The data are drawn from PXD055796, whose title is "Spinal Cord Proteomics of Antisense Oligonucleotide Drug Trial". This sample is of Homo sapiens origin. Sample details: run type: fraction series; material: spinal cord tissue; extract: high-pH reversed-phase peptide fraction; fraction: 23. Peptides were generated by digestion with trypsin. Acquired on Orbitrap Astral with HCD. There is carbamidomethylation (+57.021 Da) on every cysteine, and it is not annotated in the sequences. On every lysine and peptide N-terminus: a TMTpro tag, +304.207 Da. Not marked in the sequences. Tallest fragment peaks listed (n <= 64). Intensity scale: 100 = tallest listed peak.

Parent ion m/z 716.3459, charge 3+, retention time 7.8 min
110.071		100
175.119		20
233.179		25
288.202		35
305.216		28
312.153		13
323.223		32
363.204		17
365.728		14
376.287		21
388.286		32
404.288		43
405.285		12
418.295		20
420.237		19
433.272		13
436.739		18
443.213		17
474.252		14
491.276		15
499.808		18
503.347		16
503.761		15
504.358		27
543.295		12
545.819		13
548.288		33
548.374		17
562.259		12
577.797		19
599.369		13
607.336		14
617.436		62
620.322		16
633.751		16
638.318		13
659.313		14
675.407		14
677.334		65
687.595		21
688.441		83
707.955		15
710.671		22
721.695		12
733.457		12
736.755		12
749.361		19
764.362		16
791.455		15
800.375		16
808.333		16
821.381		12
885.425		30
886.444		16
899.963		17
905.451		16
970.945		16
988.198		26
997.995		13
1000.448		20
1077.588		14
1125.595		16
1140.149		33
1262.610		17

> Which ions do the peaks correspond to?
ion	m/z
immonium H	110.071
b4	677.334
y2	288.202
y4	548.288
y7	885.425
whole tag	305.216
precursor-NH3³⁺	710.671
y1	175.119
y8	1000.448
b1	420.237
y7²⁺	443.213
b9	1262.610
b12²⁺	800.375
b6	905.451
b3	620.322
y13²⁺	764.362
b2	491.276
y5-H2O	659.313

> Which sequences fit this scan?
DAEGLDEIDHAEMELR
Match confidence: firm
Other contenders: nothing close

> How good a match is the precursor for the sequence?
Referenced to the computed m/z of 716.3464, the error is -0.7 ppm.

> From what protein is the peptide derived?
Plasma membrane calcium-transporting ATPase 4 (ATP2B4, P23634), residues 1072 to 1087.